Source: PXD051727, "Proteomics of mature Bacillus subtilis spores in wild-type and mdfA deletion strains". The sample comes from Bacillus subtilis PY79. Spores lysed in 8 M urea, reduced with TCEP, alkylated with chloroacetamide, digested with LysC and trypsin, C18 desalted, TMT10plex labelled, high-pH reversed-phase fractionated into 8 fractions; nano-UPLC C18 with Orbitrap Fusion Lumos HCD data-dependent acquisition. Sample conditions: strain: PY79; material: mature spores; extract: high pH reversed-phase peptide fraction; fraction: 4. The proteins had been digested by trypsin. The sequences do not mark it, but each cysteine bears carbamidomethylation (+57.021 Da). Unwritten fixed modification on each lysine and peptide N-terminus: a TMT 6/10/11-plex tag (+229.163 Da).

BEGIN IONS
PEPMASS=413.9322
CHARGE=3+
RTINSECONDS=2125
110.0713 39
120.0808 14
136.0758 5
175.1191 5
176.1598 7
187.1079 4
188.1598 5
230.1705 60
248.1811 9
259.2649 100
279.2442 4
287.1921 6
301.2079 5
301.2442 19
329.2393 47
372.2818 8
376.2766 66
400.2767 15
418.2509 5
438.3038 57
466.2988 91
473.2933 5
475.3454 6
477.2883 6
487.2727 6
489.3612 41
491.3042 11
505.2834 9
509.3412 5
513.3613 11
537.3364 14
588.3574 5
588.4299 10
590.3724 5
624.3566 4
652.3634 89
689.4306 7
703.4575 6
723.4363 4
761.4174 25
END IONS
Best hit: VHADVLK
Match confidence: 0.99
PTMs: only the fixed ones; Monoisotopic mass: 1238.7753 Da; Precursor error: -0.4 ppm; Intensity explained: 65%; Bond coverage: 6 of 6; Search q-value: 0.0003; Source protein: Putative rRNA methyltransferase YqxC (yqxC, P19672); Protein positions: 204-210; Neutral mass: 1238.775 Da; Order taken from the database: none
Labelled peaks: immonium H 110.0713, whole tag 230.1705, a1 301.2442, b1 329.2393, y1 376.2766, a2 438.3038, b2 466.2988, y2 489.3612, a3 509.3412, b3 537.3364, y3 588.4299, b4 652.3634, y4 703.4575